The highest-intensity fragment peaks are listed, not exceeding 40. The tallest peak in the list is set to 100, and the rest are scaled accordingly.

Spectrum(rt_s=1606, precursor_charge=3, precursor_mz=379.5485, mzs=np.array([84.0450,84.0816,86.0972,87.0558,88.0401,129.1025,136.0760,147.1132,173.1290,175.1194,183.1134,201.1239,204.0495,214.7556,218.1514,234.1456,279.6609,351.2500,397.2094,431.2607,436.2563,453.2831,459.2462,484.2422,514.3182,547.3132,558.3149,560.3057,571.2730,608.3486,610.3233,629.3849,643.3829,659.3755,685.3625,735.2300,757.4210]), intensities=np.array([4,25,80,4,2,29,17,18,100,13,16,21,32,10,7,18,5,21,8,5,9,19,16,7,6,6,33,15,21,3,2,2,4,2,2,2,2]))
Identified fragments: 84.0816 is Imm-K-NH3 | 86.0972 is Imm-L/I | 87.0558 is a1 | 129.1025 is y1-H2O | 136.0760 is Imm-Y | 147.1132 is y1 | 234.1456 is y2 | 397.2094 is y3 | 436.2563 is b4-NH3 | 453.2831 is b4 | 484.2422 is y4 | 571.2730 is y5
Candidate peptides:
#1 NKPLLSSYSK (prob. 0.99)
Theoretical neutral mass: 1135.6237 Da
Precursor mass error: -0.0 ppm
Share of listed intensity explained: 43%
Bonds covered: 6 of 9
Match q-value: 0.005
From protein: Nuclear segregation protein (PF3D7_0617200, C6KT13)
Protein positions: 147-156
Species: Plasmodium falciparum
Neutral mass: 1135.624 Da
Residues the ladder does not order: N1-L4

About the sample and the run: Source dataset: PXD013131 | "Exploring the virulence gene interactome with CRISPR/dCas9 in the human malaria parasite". The biological material was derived from Plasmodium falciparum 3D7. Sample conditions: strain: 3D7. Digestion enzyme: trypsin. The mass spectrometer used was Q Exactive HF-X, with HCD as the fragmentation method.